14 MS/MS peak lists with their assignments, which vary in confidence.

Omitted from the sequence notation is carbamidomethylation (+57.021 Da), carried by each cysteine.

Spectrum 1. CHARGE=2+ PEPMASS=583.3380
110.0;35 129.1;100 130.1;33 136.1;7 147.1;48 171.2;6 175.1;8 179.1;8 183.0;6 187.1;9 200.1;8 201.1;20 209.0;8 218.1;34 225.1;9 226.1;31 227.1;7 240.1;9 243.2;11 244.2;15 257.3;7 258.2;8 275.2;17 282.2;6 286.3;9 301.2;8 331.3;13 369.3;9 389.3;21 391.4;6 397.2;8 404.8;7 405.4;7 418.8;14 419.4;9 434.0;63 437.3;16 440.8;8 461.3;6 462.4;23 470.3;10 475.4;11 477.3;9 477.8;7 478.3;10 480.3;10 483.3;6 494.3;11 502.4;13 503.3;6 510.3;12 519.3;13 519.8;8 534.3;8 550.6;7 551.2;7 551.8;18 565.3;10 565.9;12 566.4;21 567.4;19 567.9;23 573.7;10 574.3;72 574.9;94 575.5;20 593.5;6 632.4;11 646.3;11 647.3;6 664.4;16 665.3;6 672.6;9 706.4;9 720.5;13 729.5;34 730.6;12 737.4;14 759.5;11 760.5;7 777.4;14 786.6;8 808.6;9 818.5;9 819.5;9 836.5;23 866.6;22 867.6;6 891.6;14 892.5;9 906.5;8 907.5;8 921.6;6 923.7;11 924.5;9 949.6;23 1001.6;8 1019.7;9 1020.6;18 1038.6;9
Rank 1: E(me)GVHGGLINKK
Match confidence: 90%
Elemental formula: C51H88N16O15 | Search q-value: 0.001 | Protein's organism: Homo sapiens | Observed mass: 1164.661 Da | Order not shown by the fragments: E1-G2
Peak annotations: y1 = 147.1, y2 = 275.2, y3 = 389.3, y4 = 502.4, y6 = 672.6, y7 = 729.5, y8 = 866.6, y8 2+ = 434.0, y9 2+ = 483.3, b2 = 201.1, b4 = 437.3, b5 = 494.3, b6 = 551.2, b7 = 664.4, b8 = 777.4, b9 = 891.6, b10 = 1019.7, y1-H2O = 129.1, y2-H2O = 257.3, y2-NH3 = 258.2, b2-H2O = 183.0, b3-H2O = 282.2, b7-H2O = 646.3, b8-H2O = 759.5, b10-H2O = 1001.6, parent-H2O 2+ = 574.3, Imm-H = 110.0, y4 M+1 = 503.3, b7 M+1 = 665.3, y7 M+1 = 730.6, y8 M+1 = 867.6, b9 M+1 = 892.5

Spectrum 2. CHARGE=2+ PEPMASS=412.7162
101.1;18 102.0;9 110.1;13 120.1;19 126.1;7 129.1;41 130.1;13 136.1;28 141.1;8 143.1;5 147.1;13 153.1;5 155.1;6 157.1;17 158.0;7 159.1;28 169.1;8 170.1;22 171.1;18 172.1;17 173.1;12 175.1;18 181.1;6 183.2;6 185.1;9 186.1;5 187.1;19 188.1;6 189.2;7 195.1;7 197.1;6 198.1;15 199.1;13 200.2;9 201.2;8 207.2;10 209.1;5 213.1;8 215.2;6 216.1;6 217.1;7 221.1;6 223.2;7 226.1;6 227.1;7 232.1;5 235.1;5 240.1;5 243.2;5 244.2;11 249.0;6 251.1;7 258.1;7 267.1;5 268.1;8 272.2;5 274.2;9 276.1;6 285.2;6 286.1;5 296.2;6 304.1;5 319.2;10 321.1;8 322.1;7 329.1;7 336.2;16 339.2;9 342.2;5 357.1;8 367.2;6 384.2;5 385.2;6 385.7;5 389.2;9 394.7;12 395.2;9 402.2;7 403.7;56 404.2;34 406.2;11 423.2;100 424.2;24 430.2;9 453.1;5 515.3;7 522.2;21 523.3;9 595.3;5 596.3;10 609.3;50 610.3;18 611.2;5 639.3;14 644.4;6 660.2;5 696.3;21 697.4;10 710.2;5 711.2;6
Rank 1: QSSVSFR(me)
Match confidence: 85%
Elemental formula: C35H57N11O12 | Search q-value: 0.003 | Protein's organism: Homo sapiens | Observed mass: 823.418 Da | Order not shown by the fragments: none
Peak annotations: y1 = 189.2, y2 = 336.2, y3 = 423.2, y4 = 522.2, y5 = 609.3, y6 = 696.3, b4 = 402.2, y2-NH3 = 319.2, y3-NH3 = 406.2, b2-H2O = 198.1, b3-H2O = 285.2, b4-H2O = 384.2, b4-NH3 = 385.2, a1 = 101.1, parent-H2O 2+ = 403.7, Imm-F = 120.1, y3 M+1 = 424.2, y4 M+1 = 523.3, y5 M+1 = 610.3, y6 M+1 = 697.4

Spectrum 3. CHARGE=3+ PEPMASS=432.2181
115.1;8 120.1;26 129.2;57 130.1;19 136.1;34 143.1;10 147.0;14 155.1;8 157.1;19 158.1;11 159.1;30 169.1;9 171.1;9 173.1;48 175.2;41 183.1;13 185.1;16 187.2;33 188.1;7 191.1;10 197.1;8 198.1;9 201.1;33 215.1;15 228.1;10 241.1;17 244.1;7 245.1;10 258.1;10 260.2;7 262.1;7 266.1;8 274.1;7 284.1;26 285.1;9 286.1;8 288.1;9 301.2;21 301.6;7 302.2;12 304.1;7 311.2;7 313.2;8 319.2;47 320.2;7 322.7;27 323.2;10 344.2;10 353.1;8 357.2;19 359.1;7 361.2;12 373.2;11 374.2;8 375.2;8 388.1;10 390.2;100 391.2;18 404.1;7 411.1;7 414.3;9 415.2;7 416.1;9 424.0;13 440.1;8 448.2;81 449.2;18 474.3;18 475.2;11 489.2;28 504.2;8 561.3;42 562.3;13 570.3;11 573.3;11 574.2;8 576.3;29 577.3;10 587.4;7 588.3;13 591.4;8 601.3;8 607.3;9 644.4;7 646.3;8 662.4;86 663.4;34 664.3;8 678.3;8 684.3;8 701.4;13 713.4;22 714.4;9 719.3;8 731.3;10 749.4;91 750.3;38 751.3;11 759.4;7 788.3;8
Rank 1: GN(deam)KSISMSVAGSR
Match confidence: 95%
Elemental formula: C51H91N17O20S | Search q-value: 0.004 | Protein's organism: Homo sapiens | Observed mass: 1293.632 Da | Order not shown by the fragments: G1-N2, I5-S6
Peak annotations: y1 = 175.2, y2 = 262.1, y3 = 319.2, y4 = 390.2, y5 = 489.2, y6 = 576.3, b2 = 173.1, b3 = 301.2, b4 = 388.1, b6 = 588.3, b7 = 719.3, y1-H2O = 157.1, y2-H2O = 244.1, y4-NH3 = 373.2, b2-H2O = 155.1, b3-NH3 = 284.1, b6-H2O = 570.3, b7-H2O = 701.4, y2-NH3 or y5 2+ = 245.1, y4 M+1 = 391.2, y6 M+1 = 577.3

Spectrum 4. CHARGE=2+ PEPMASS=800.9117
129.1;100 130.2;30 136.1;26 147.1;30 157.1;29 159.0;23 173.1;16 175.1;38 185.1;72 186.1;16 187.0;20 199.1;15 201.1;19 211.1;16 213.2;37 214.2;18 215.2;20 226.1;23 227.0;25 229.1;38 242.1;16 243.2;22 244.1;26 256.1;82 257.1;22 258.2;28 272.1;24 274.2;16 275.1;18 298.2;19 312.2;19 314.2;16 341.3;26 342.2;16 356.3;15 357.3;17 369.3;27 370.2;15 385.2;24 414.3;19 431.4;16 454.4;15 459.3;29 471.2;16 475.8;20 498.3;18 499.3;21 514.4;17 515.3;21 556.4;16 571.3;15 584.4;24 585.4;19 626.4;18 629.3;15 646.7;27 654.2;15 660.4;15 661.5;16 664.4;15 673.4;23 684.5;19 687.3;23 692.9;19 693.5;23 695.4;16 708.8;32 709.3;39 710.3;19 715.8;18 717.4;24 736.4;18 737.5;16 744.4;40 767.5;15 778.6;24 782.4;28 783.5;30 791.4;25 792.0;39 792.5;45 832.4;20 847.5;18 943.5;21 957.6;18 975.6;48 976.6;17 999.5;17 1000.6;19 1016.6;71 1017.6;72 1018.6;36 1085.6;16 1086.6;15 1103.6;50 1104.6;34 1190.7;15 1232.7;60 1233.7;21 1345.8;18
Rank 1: LAALEQEEAEARE(me)K
Match confidence: 30%
Alternatives: LAALEQEEAE(me)AREK (prob. 25%); LAALEQEEAEAR(me)EK (prob. 25%)
Protein's organism: Homo sapiens | Observed mass: 1599.809 Da
Peak annotations for the leading candidate: y1 = 147.1, y6 = 717.4, y8 = 975.6, y9 = 1103.6, y10 = 1232.7, y11 = 1345.8, y11 2+ = 673.4, y12 2+ = 709.3, y13 2+ = 744.4, b2 = 185.1, b3 = 256.1, b4 = 369.3, b5 = 498.3, b6 = 626.4, y1-H2O = 129.1, a2 = 157.1, a4 = 341.3, parent-H2O 2+ = 792.0, y8 M+1 = 976.6, y9 M+1 = 1104.6, y10 M+1 = 1233.7

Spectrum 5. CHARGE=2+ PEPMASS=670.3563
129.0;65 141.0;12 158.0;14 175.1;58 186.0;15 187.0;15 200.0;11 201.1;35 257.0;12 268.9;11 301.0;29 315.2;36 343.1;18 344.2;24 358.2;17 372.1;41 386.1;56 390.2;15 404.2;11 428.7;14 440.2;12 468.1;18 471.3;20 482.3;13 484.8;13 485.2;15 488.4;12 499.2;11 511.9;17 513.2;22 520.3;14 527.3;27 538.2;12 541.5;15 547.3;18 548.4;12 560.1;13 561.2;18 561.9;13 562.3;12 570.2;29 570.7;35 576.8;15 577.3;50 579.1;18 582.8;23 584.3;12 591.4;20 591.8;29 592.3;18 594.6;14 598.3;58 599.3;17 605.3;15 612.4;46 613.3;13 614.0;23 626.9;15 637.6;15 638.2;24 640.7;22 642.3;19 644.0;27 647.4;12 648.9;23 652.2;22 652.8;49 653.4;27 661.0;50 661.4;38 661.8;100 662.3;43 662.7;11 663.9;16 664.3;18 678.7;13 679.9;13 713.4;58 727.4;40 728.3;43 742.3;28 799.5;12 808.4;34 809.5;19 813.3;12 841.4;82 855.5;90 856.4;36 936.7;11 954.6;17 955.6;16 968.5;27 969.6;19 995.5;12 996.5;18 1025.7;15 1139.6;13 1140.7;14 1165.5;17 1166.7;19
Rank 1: GE(me)NALKDAHSKR
Match confidence: 75%
Alternatives: GENALKD(me)AHSKR (prob. 5%)
Observed mass: 1338.698 Da
Peak annotations for the leading candidate: y1 = 175.1, y3 = 390.2, y4 = 527.3, y5 = 598.3, y6 = 713.4, y7 = 841.4, y8 = 954.6, y9 = 1025.7, y10 = 1139.6, b2 = 201.1, b3 = 315.2, b4 = 386.1, b5 = 499.2, b7 = 742.3, b8 = 813.3, b5-NH3 = 482.3, a4 = 358.2, a5 = 471.3, parent-H2O 2+ = 661.8, y5 M+1 = 599.3

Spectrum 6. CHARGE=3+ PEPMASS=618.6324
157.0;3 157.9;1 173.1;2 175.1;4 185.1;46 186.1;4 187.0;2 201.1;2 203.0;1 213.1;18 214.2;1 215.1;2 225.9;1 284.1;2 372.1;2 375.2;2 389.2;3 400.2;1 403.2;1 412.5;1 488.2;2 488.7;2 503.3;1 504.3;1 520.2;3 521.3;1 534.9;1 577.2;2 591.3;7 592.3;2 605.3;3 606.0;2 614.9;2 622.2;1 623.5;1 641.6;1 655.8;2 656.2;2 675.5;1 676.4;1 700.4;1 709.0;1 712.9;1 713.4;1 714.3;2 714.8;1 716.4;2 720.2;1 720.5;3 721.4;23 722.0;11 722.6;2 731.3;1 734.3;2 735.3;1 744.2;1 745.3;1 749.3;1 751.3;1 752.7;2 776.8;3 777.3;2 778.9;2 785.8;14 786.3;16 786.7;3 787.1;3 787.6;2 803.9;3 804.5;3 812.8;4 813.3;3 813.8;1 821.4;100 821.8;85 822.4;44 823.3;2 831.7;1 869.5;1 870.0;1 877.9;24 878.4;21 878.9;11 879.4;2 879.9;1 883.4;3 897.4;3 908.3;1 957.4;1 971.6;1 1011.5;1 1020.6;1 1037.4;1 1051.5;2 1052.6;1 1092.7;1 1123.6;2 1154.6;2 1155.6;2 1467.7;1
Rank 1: VLAEMREQYE(me)AMAE(me)R
Match confidence: 80%
Alternatives: VLAEMRE(me)QYEAMAE(me)R (prob. 5%)
Protein's organism: Homo sapiens | Observed mass: 1852.875 Da
Peak annotations for the leading candidate: y1 = 175.1, y3 = 389.2, y4 = 520.2, y5 = 591.3, y6 = 734.3, y7 = 897.4, y9 = 1154.6, y10 2+ = 655.8, y11 2+ = 721.4, y12 2+ = 786.3, y13 2+ = 821.4, y14 2+ = 877.9, b2 = 213.1, b3 = 284.1, a2 = 185.1, y4 M+1 = 521.3, y5 M+1 = 592.3, y6 M+1 = 735.3

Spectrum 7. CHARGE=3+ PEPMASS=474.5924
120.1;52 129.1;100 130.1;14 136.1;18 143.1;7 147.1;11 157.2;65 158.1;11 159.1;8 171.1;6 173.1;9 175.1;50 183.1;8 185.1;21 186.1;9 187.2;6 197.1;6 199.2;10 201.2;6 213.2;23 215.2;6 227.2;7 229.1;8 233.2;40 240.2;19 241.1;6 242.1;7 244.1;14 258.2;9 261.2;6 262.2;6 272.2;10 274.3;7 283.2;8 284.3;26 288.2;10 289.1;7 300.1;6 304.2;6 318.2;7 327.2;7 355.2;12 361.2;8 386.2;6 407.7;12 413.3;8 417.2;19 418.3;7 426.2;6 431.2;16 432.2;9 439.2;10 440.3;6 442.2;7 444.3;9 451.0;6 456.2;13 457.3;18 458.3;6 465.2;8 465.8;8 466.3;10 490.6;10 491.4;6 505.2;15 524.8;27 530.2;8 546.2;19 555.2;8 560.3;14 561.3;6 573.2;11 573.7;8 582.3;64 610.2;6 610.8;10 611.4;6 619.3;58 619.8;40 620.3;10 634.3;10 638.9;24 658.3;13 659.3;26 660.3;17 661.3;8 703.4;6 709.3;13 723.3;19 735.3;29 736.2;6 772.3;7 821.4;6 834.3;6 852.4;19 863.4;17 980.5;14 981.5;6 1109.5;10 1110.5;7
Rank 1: AIKEKEYEIE(me)R
Match confidence: 55%
Alternatives: AIKEKE(me)YEIER (prob. 25%); AIKEKEYE(me)IER (prob. 10%)
Protein's organism: Homo sapiens | Observed mass: 1420.755 Da
Peak annotations for the leading candidate: y1 = 175.1, y2 = 318.2, y3 = 431.2, y4 = 560.3, y5 = 723.3, y6 = 852.4, y7 = 980.5, y7 2+ = 490.6, y8 = 1109.5, y8 2+ = 555.2, y9 2+ = 619.3, b2 = 185.1, b4 = 442.2, y2-H2O = 300.1, a2 or y1-H2O = 157.2, Imm-Y = 136.1, y4 M+1 = 561.3, y7 M+1 = 981.5, y8 M+1 = 1110.5

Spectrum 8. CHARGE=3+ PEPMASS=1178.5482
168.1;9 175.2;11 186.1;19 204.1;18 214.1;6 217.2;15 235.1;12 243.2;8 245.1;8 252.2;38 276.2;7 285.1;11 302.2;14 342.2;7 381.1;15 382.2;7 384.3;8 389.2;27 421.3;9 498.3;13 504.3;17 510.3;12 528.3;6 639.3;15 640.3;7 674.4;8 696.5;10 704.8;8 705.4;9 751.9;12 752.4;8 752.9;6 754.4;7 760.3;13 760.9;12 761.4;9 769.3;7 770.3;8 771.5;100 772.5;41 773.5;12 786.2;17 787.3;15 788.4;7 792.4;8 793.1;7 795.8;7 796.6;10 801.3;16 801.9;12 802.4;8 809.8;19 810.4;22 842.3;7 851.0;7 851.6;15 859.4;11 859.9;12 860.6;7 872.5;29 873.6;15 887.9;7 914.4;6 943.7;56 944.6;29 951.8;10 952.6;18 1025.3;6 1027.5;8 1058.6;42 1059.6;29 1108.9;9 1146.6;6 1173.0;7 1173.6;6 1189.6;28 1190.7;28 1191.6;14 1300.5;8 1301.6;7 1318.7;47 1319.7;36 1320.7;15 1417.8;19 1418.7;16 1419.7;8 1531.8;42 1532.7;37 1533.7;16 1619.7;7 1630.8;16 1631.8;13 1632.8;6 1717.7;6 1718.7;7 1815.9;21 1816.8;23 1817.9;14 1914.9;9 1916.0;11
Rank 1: NHEEEM(ox)KEFSNQVVGQVNVEMDATPGIDLTR at M+1
Match confidence: 80%
Observed mass: 3532.623 Da (M+1 peak)
Peak annotations: y1 = 175.2, y2 = 276.2, y3 = 389.2, y4 = 504.3, y6 = 674.4, y7 = 771.5, y8 = 872.5, y9 = 943.7, y10 = 1058.6, y11 = 1189.6, y12 = 1318.7, y13 = 1417.8, y14 = 1531.8, y15 = 1630.8, y17 = 1815.9, y18 = 1914.9, b2 = 252.2, b3 = 381.1, b4 = 510.3, b5 = 639.3, b6 = 786.2, b7 = 914.4, b9 = 1190.7, b11 2+ = 696.5, b12 2+ = 760.3, b13 2+ = 809.8, b14 = 1717.7, b14 2+ = 859.4, b16 2+ = 951.8, y7-NH3 = 754.4, b2-NH3 = 235.1, b6-NH3 = 769.3, b9-NH3 = 1173.6, b5 M+1 = 640.3, y7 M+1 = 772.5, y8 M+1 = 873.6, y9 M+1 = 944.6, y10 M+1 = 1059.6, b9 M+1 = 1191.6, y12 M+1 = 1319.7, y13 M+1 = 1418.7, y14 M+1 = 1532.7, y15 M+1 = 1631.8, b14 M+1 = 1718.7, y17 M+1 = 1816.8, y18 M+1 = 1916.0

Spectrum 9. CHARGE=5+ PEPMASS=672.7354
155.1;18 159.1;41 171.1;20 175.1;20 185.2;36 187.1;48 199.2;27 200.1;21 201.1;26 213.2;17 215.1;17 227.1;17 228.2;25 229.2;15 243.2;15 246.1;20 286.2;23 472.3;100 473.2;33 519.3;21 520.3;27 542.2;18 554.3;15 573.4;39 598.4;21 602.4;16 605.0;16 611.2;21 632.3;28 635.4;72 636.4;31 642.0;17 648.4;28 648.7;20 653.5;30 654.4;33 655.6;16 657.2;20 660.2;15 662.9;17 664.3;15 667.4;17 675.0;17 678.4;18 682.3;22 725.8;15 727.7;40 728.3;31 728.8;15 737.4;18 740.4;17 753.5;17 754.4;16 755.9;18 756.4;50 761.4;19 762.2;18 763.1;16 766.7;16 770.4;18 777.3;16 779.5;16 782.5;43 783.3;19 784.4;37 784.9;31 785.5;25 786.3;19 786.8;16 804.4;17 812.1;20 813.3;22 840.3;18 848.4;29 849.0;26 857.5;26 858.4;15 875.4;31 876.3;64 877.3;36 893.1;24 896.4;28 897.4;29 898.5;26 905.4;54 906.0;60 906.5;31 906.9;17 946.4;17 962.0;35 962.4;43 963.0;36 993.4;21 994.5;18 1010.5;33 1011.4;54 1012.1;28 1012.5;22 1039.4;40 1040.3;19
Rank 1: unassigned
Observed mass: 3358.641 Da

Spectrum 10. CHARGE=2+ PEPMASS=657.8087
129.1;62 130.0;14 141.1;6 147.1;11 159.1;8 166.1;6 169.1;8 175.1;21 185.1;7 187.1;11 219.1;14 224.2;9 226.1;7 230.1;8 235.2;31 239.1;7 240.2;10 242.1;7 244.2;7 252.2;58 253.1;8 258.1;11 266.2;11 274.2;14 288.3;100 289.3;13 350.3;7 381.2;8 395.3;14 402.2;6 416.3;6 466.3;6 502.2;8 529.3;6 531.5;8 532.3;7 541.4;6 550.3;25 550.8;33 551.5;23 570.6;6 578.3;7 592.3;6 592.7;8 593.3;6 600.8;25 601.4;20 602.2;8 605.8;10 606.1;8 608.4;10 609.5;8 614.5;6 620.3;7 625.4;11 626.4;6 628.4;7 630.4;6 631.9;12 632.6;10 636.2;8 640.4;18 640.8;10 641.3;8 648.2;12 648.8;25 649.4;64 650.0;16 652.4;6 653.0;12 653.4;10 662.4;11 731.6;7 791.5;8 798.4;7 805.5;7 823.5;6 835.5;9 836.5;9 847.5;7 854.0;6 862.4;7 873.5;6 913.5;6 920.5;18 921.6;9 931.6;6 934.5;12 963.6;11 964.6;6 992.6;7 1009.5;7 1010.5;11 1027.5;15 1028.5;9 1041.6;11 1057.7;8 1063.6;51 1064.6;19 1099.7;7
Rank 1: NHE(me)EEMKDLR
Match confidence: 75%
Alternatives: NHEEE(me)MKDLR (prob. 5%); NHEE(me)EMKDLR (prob. 5%)
Protein's organism: Homo sapiens | Observed mass: 1313.603 Da
Peak annotations for the leading candidate: y1 = 175.1, y2 = 288.3, y4 = 531.5, y5 = 662.4, y6 = 791.5, y7 = 920.5, y8 = 1063.6, y9 2+ = 600.8, b2 = 252.2, b3 = 395.3, b5 = 653.4, b8 = 1027.5, b2-NH3 = 235.2, b8-H2O = 1009.5, b8-NH3 = 1010.5, a2 = 224.2, parent-H2O 2+ = 648.8, y7 M+1 = 921.6, b8 M+1 = 1028.5, y8 M+1 = 1064.6

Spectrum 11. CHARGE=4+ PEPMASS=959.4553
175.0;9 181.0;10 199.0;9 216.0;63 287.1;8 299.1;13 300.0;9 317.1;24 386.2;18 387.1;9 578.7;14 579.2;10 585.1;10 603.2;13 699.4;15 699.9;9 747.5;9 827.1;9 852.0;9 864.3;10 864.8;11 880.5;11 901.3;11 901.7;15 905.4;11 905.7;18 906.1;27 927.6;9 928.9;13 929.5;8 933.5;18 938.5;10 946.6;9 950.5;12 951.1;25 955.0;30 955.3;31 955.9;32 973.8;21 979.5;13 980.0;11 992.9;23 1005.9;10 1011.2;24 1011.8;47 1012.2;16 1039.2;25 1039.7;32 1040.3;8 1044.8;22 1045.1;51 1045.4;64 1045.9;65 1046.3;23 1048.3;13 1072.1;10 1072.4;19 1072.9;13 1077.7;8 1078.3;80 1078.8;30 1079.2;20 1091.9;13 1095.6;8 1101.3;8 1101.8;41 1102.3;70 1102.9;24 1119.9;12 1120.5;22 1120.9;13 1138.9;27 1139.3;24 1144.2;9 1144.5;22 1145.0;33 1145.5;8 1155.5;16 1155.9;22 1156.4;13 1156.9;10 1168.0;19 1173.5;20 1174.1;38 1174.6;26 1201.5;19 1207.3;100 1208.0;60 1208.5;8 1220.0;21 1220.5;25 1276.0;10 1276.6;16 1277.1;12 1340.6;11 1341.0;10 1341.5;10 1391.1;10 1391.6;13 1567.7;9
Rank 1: SQTSQAVTGGHTQIQAGSHTETVEQDRSQ(deam)TVSHGGAR
Match confidence: 55%
Alternatives: SQTSQAVTGGHTQIQAGSHTETVEQ(deam)DRSQTVSHGGAR (prob. 10%)
Observed mass: 3833.792 Da
Peak annotations for the leading candidate: y1 = 175.0, y18 2+ = 980.0, y20 2+ = 1091.9, y21 2+ = 1120.5, y22 2+ = 1155.9, y23 2+ = 1220.0, y24 2+ = 1276.6, y25 2+ = 1341.0, y26 2+ = 1391.6, y27 3+ = 973.8, y29 3+ = 1011.8, y31 3+ = 1078.3, y32 3+ = 1102.3, y35 3+ = 1207.3, b2 = 216.0, b3 = 317.1, b6 = 603.2, b12 = 1155.5, b17 2+ = 827.1, b2-NH3 = 199.0, b3-H2O = 299.1, b4-H2O = 386.2, b22-H2O 2+ = 1095.6, b21-H2O 2+ or y30 3+ = 1045.1, y33 3+ or b23-H2O 2+ = 1145.0, parent-H2O 4+ = 955.3

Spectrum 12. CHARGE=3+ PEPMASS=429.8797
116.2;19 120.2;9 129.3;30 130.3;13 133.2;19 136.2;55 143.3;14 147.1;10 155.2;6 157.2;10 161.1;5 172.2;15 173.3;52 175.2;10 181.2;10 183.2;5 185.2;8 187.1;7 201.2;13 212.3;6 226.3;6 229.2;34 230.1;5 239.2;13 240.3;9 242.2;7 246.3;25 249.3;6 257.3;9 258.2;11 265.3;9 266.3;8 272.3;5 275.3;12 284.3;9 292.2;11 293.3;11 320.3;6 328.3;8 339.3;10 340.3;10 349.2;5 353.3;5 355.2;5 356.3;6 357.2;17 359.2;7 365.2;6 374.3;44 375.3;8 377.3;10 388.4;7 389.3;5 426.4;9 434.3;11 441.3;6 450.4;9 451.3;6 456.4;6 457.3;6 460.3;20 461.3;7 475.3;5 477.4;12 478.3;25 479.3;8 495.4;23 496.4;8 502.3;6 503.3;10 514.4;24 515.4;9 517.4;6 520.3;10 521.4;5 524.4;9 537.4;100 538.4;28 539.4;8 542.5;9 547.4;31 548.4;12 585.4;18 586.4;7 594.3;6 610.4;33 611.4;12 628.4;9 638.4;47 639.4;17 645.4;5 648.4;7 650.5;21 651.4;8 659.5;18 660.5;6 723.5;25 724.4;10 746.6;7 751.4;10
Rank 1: RYGTCIYQGR(me)
Match confidence: 85%
Elemental formula: C55H86N18O16S | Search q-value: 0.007 | Observed mass: 1286.617 Da | Order not shown by the fragments: R1-Y2, G9-R10
Peak annotations: y2 = 246.3, y3 = 374.3, y4 = 537.4, y5 = 650.5, y7 2+ = 456.4, b2 = 320.3, b3 = 377.3, b4 = 478.3, b5 = 638.4, b6 = 751.4, y1-NH3 = 172.2, y2-NH3 = 229.2, y3-H2O = 356.3, y3-NH3 = 357.2, y4-NH3 = 520.3, b3-H2O = 359.2, b4-H2O = 460.3, a2 = 292.2, a4 = 450.4, Imm-Y = 136.2, y3 M+1 = 375.3, b4 M+1 = 479.3, y4 M+1 = 538.4, b5 M+1 = 639.4, y5 M+1 = 651.4

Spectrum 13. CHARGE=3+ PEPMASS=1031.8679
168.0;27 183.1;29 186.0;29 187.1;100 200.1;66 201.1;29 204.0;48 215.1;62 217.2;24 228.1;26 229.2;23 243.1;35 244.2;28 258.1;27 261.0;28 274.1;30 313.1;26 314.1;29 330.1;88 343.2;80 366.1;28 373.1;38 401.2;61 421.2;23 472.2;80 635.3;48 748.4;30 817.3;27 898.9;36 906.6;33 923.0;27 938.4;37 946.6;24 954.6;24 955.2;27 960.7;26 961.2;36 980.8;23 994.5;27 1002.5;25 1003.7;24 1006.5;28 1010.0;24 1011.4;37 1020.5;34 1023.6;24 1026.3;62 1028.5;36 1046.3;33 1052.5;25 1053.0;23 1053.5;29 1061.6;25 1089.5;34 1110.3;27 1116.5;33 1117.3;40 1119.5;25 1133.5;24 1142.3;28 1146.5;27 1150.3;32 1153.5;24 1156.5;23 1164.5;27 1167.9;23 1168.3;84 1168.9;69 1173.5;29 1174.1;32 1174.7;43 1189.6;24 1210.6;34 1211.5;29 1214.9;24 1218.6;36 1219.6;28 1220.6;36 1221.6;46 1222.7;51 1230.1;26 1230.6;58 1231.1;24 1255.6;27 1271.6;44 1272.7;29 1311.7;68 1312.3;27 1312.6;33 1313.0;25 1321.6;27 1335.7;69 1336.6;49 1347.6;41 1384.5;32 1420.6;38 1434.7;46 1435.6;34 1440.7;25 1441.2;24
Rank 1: no peptide assigned
Observed mass: 3092.582 Da

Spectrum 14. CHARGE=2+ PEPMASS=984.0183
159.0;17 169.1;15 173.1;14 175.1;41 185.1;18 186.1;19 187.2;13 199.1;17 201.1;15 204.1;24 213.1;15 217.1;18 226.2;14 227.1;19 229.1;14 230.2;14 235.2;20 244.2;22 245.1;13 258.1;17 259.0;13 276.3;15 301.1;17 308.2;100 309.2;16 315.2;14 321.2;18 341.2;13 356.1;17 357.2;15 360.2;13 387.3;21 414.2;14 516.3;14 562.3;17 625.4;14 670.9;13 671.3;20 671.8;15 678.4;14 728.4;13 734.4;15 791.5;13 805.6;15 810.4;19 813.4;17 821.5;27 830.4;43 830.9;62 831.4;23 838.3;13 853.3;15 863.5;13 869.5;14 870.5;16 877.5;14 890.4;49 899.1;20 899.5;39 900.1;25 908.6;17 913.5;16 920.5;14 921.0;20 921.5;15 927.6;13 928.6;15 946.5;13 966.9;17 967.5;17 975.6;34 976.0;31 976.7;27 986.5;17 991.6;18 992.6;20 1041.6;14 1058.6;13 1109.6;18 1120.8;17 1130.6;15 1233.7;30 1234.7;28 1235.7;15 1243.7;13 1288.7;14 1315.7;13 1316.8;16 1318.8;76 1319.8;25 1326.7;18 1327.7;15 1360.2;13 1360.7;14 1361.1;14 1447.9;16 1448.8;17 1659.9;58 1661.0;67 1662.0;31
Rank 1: LGHPDTLNQGE(me)FKELVR
Match confidence: 65%
Alternatives: LGHPDTLNQGEFK(me)ELVR (prob. 10%); LGHPDTLNQGEFKE(me)LVR (prob. 10%)
Protein's organism: Homo sapiens | Observed mass: 1966.022 Da
Peak annotations for the leading candidate: y1 = 175.1, y4 = 516.3, y6 = 791.5, y8 = 991.6, y10 = 1233.7, y12 = 1447.9, y14 = 1659.9, y14 2+ = 830.9, y15 2+ = 899.1, y16 2+ = 927.6, b3 = 308.2, b7 = 734.4, y3 or b4-H2O = 387.3, y10 M+1 = 1234.7, y12 M+1 = 1448.8, y14 M+1 = 1661.0

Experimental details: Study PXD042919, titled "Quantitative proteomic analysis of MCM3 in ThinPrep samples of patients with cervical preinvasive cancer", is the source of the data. Source species: Homo sapiens. Pilot clinical proteomics study testing whether proteins measured in residual ThinPrep cervical cytology samples (notably MCM3 and EVPL) can discriminate women with no lesion (NILM), ASC-US and low-grade lesion or worse (≥LSIL). These runs are the label-free DDA shotgun analyses of individual patient ThinPrep samples, measured in monthly batches on two Orbitrap instruments; targeted PRM was used for quantification. Proteolysis was carried out with trypsin. MS2 resolution: low (0.5 m/z tolerance).